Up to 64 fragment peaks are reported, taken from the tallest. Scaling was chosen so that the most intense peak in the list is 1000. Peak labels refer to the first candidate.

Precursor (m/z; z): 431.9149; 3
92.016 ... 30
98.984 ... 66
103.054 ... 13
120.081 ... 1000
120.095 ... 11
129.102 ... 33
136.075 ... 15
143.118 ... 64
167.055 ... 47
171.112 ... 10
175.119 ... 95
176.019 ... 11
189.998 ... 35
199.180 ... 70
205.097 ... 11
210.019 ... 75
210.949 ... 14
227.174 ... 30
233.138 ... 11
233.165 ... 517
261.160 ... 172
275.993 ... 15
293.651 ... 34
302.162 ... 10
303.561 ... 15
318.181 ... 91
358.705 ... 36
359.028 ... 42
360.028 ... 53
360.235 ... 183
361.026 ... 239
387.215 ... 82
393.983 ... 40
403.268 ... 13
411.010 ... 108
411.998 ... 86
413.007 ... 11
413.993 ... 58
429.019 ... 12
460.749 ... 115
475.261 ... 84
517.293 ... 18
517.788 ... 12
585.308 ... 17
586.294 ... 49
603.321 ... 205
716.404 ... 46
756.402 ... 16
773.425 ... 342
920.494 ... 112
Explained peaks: immonium F 120.08, internal-GI-28 143.12, internal-GI 171.11, y1 175.12, internal-LL-28 199.18, internal-FG 205.10, internal-LL 227.17, a2 233.17, b2 261.16, y5-17(2+) 293.65, y5(2+) 302.16, internal-LFG 318.18, y6(2+) 358.71, y3 360.24, y7(2+) 387.22, y8(2+) 460.75, y4 475.26, y9(2+) 517.29, y5-18 585.31, y5-17 586.29, y5 603.32, y6 716.40, y7-17 756.40, y7 773.43, y8 920.49
Sequences that fit:
* FLLFGIQDGKR (confidence 99%)
Mods: none
Formula: C61H96N16O15
Precursor mass error: -1.0 ppm
Protein: Tenascin-X (TNXB, P22105)
Protein's organism: Homo sapiens
Neutral mass: 1292.723 Da

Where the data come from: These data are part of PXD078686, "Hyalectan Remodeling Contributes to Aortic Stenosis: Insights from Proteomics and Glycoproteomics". Sample organism: Homo sapiens. Experimental condition: material: aortic valve leaflet; extract: 4 M guanidine hydrochloride extract (core matrisome), deglycosylated. The protein sample was treated with trypsin for digestion. Fragmentation was carried out by HCD, with Q Exactive HF as the instrument.